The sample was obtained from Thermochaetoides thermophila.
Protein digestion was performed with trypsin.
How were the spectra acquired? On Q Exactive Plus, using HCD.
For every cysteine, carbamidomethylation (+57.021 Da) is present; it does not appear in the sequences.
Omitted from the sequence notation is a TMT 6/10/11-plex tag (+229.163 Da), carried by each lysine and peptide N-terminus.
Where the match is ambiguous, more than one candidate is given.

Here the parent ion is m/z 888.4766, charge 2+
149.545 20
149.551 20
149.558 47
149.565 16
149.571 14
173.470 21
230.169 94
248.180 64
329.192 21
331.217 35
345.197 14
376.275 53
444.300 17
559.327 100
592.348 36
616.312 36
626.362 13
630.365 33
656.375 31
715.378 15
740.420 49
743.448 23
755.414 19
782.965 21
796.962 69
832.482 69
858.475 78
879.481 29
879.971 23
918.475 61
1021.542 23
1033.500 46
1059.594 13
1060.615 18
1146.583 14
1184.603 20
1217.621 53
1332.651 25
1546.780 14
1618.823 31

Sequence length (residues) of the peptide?
The peptide has 11 residues.

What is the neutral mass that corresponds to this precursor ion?
Using (m/z − 1.00728) × 2, the mass is 1774.939 Da.

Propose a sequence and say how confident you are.
- TIDAIDYYSEK - 99%

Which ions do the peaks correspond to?
- 230.169: tag ion
- 331.217: b1
- 376.275: y1
- 444.300: b2
- 559.327: b3
- 592.348: y3
- 630.365: b4
- 743.448: b5
- 755.414: y4
- 858.475: b6
- 918.475: y5
- 1021.542: b7
- 1033.500: y6
- 1146.583: y7
- 1184.603: b8
- 1217.621: y8
- 1332.651: y9

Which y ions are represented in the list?
y1, y3, y4, y5, y6, y7, y8 and y9.

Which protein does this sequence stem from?
Uncharacterized protein (CTHT_0055730, G0SC32, Chaetomium thermophilum), residues 346 to 356.

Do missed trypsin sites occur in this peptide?
There are none.